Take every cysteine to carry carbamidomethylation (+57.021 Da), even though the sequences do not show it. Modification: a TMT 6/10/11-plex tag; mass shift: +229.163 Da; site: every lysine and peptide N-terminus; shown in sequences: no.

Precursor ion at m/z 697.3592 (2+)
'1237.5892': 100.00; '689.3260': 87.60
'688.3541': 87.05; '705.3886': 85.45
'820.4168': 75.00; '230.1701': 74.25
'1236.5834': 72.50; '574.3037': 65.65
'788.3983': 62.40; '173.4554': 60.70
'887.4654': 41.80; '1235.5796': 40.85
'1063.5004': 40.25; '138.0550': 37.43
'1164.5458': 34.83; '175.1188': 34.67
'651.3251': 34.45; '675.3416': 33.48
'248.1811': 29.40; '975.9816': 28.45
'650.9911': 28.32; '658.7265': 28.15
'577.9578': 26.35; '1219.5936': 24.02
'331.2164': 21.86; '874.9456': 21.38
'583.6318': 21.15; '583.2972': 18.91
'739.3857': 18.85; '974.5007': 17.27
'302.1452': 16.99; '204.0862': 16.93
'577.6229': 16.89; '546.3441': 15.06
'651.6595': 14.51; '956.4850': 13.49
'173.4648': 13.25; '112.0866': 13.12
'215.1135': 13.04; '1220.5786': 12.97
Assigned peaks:
- 175.1188: y1 +R
- 705.3886: y7
- 820.4168: y8 +D
- 1063.5004: y10 +QD
- 331.2164: b1 +T
- 574.3037: b3 +QD
- 689.3260: b4 +D
- 788.3983: b5 +V
- 887.4654: b6 +V
- 974.5007: b7 +S
- 1219.5936: b10 +TSG
- 215.1135: y2-NH3
- 302.1452: y3-NH3
- 956.4850: b7-H2O
- 688.3541: precursor-H2O 2+
- 112.0866: imm(R-NH3)
- 230.1701: whole tag
Ranked matches:
* TQDDVVSTSGR	0.99
Modifications: only the fixed ones
Elemental formula: C53[13C]4H97N16[15N]O23
Precursor error: -0.7 ppm
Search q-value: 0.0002
Source protein: ABHD16B (ABHD16B, Q9H3Z7)
Location: 320-330
Order taken from the database: Q2-D3, T8-G10

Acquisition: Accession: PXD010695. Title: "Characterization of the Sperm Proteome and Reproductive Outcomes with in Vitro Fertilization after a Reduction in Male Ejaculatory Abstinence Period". Biological source: Homo sapiens. The study asks why semen from a short ejaculatory abstinence gives better sperm quality and IVF outcomes. Normal men gave a semen sample after 3–7 days of abstinence and a second one after 1–3 hours, and sperm proteomes and protein lysine modifications were compared between the two abstinence periods. Experimental condition: material: sperm from semen; clinical group: normal. Peptides were generated by digestion with trypsin. Tandem mass spectra were obtained on Orbitrap Fusion by means of HCD fragmentation.